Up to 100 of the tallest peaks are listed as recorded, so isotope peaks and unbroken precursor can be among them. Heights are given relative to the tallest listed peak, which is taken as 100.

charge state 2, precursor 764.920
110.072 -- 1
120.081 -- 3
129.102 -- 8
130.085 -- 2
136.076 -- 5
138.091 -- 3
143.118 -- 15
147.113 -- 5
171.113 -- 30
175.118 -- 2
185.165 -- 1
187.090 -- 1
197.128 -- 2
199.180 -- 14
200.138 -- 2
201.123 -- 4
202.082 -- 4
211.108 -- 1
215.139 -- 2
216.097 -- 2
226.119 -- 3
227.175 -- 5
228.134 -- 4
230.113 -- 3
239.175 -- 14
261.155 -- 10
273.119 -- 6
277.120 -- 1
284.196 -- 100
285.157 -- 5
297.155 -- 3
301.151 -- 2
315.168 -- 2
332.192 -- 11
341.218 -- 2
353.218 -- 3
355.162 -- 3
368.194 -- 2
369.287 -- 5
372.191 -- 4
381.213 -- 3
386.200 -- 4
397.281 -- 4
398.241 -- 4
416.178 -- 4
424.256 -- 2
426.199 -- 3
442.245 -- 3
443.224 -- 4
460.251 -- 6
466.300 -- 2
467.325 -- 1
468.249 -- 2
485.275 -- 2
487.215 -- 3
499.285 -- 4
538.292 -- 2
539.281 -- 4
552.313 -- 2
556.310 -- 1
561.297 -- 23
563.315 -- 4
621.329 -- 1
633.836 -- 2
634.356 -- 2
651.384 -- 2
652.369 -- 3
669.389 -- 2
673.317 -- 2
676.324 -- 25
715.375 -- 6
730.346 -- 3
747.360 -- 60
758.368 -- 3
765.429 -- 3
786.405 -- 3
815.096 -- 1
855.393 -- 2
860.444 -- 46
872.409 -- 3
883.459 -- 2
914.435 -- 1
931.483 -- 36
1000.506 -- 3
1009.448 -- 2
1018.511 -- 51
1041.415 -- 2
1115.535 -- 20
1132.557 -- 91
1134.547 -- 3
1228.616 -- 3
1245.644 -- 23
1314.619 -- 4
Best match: GLLINSAIADTQANK (almost certain)
Modified residues: none; Formula: C65H113N19O23; Theoretical neutral mass: 1527.8257 Da; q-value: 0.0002; Protein match: Tetratricopeptide repeat-containing protein (SAMN05444388_105333, A0A1M5PDG3); Location: 119-133; Species: Flavobacterium johnsoniae
Identified fragments:
  129.102 y1-H2O
  130.085 y1-NH3
  143.118 a2
  147.113 y1
  171.113 b2
  199.180 int LL-CO
  200.138 int IN-CO
  202.082 int NS
  227.175 int LL
  228.134 int IN
  230.113 int TQ
  261.155 y2
  273.119 int NSA
  284.196 b3
  301.151 int TQA
  315.168 y3-NH3
  332.192 y3
  341.218 int LIN
  369.287 a4
  386.200 int INSA
  397.281 b4
  416.178 int ADTQ
  443.224 y4-NH3
  460.251 y4
  561.297 y5
  651.384 b7-H2O
  652.369 b7-NH3
  669.389 b7
  676.324 y6
  747.360 y7
  860.444 y8
  931.483 y9
  1000.506 y10-H2O
  1018.511 y10
  1115.535 y11-NH3
  1132.557 y11
  1228.616 y12-NH3
  1245.644 y12

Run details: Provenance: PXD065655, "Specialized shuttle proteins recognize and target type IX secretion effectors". Taxonomy: Flavobacterium johnsoniae. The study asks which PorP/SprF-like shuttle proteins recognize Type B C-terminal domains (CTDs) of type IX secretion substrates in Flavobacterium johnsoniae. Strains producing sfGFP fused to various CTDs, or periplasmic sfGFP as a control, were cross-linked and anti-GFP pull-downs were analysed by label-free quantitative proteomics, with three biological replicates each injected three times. Experimental condition: strain: CJ1827 (streptomycin-resistant derivative of ATCC 17061); material: cell lysate; medium: Casitone Yeast Extract (CYE); extract: anti-GFP co-immunoprecipitation after DSSO cross-linking. Proteins were subjected to digestion with trypsin. Instrument | Q Exactive Plus. The peak lists were processed by MaxQuant, which moves fragments of known charge to their 1+ m/z.